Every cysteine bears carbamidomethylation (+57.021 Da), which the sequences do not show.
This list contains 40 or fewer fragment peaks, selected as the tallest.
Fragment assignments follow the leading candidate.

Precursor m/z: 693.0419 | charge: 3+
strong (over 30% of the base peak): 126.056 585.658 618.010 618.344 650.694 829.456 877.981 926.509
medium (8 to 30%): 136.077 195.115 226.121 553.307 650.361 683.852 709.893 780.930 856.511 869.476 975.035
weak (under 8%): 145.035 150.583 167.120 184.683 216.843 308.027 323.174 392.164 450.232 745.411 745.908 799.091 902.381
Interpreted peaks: 856.511 (y7+); 709.893 (y12++); 745.411 (y13++); 780.930 (y14++); 829.456 (y15++); 877.981 (y16++); 926.509 (y17++); 618.010 (y17+++); 975.035 (y18++); 650.361 (y18+++); 226.121 (b3+); 323.174 (b4+); 869.476 (y16-NH3++); 167.120 (PP-CO internal); 195.115 (PP internal); 618.344 (y17+++ M+1); 650.694 (y18+++ M+1); 745.908 (y13++ M+1)
Best candidate: GAPPPPAAPGRHDWLALTPR, probable, 90%
Modified residues: none; Elemental formula: C95H145N29O24; Theoretical neutral mass: 2076.1017 Da; Precursor error: +1.0 ppm; Cleavages seen: 8 of 19; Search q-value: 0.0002; Protein match: Metastasis-associated protein MTA3 (LOC113504993, A0A7E5WRR6); Residues: 621-640; Taxon: Trichoplusia ni; Precursor neutral mass: 2076.104 Da; Stretches of unproven order: G1-A2, P9-D13, W14-R20

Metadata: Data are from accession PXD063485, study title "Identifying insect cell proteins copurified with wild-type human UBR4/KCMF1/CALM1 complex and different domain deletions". The sample was prepared from Trichoplusia ni. Sample details: strain: High Five cells; material: purified recombinant human UBR4/KCMF1/CALM1 complex with copurified insect proteins; extract: HisTrap affinity and size-exclusion purification. The protease here was trypsin. The peptide ions were fragmented by HCD; the mass spectrometer was Orbitrap Exploris 480.